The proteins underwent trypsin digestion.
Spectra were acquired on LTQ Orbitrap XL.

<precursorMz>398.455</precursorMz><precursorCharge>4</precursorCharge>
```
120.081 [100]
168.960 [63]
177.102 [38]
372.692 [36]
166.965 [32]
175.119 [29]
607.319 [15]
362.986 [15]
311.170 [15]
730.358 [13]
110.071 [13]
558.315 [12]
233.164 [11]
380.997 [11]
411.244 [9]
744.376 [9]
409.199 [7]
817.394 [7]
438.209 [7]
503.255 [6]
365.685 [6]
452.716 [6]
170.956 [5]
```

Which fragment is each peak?
175.119 is y1 +R | 411.244 is y3 +VH | 558.315 is y4 +F | 730.358 is y6 +GD | 365.685 is y6++ | 817.394 is y7 +S | 409.199 is y7++ | 452.716 is y8++ +S | 503.255 is b5 | 233.164 is a2 | 110.071 is immonium H | 120.081 is immonium F

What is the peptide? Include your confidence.
FLGNAALSSGDFVHR
Posterior probability: 0.99

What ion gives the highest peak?
For m/z 120.081, the assignment is immonium F: the immonium ion of phenylalanine.

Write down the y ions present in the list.
y1, y3, y4, y6, y7 and y8.